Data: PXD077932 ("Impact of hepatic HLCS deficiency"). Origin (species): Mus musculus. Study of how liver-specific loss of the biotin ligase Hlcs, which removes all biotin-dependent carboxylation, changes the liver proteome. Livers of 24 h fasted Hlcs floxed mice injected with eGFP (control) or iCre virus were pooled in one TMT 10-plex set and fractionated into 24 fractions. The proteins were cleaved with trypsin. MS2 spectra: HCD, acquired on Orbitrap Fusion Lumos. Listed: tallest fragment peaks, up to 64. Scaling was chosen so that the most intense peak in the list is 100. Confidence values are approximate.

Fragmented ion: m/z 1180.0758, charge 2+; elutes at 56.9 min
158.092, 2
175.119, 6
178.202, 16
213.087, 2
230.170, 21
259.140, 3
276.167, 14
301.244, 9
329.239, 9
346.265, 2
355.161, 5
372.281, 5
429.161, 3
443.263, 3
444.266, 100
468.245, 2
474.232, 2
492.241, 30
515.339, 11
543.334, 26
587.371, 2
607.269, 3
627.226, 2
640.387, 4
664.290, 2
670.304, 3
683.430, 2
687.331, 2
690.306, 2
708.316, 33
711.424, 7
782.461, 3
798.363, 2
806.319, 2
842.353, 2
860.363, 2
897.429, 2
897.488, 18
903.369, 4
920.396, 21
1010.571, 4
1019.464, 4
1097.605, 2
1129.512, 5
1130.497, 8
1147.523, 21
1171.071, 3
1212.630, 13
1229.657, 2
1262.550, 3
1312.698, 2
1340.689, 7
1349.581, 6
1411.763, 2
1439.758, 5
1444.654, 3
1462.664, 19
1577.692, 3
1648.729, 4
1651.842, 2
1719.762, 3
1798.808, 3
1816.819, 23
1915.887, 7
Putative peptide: [+229.1629]-VDVPAADLSDQVPDTDSETR 99%
Mods: a TMT 6/10/11-plex tag on the N-terminus; Formula: C95[13C]4H160N25[15N]O40; Monoisotopic mass: 2358.1390 Da; Error: -0.8 ppm; Share of listed intensity explained: 91%; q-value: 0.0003; Species: Mus musculus
Fragment assignments:
- y1-NH3, 158.092
- y1, 175.119
- PD internal, 213.087
- intact tag, 230.170
- y2-NH3, 259.140
- y2, 276.167
- a1, 301.244
- b1, 329.239
- PAAD internal, 355.161
- PDTD internal, 429.161
- b2, 444.266
- PAADL internal, 468.245
- y4-H2O, 474.232
- y4, 492.241
- a3, 515.339
- b3, 543.334
- y5, 607.269
- b4, 640.387
- a5, 683.430
- y6-H2O, 690.306
- y6, 708.316
- b5, 711.424
- b6, 782.461
- y7-NH3, 806.319
- b7, 897.488
- y8-NH3, 903.369
- y8, 920.396
- b8, 1010.571
- y9, 1019.464
- b9, 1097.605
- y10-H2O, 1129.512
- y10-NH3, 1130.497
- y10, 1147.523
- precursor-H2O 2+, 1171.071
- b10, 1212.630
- y11, 1262.550
- a11, 1312.698
- b11, 1340.689
- y12, 1349.581
- a12, 1411.763
- b12, 1439.758
- y13-H2O, 1444.654
- y13, 1462.664
- y14, 1577.692
- y15, 1648.729
- b14, 1651.842
- y16, 1719.762
- y17-H2O, 1798.808
- y17, 1816.819
- y18, 1915.887